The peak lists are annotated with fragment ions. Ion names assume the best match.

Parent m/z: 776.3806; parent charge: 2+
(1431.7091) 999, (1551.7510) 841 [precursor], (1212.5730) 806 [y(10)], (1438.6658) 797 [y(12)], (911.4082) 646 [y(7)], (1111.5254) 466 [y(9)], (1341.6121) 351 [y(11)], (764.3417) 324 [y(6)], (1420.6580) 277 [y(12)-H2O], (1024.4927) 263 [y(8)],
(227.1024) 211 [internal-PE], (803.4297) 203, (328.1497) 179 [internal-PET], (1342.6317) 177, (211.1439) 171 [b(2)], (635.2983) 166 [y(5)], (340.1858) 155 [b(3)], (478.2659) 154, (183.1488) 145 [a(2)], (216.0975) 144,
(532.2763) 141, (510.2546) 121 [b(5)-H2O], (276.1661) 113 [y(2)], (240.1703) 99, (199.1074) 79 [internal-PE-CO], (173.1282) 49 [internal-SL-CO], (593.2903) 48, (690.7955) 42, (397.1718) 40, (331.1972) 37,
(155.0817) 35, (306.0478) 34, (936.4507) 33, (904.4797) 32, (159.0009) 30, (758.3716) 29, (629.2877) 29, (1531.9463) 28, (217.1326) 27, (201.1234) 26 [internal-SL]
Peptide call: LPETSLFETEETR 99%
Formula: C67H106N16O26
Calculated monoisotopic mass: 1550.7464 Da
Error: +0.1 ppm
Explained intensity: 72%
Backbone bonds with an ion: 9 of 12
Neutral mass: 1550.747 Da
Order not fixed by the main ion series: T9-E11, T12-R13

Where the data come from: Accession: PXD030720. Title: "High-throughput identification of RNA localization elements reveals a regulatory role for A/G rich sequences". The sample analysed here came from Mus musculus. Experimental condition: material: RNA pull-down eluate from differentiated neuronal cell lysate; extract: desthiobiotinylated RNA affinity purification. Digestion of the proteins employed trypsin. Data acquired on Q Exactive HF. Fragment peaks have been charge-reduced to 1+ wherever their charge could be determined.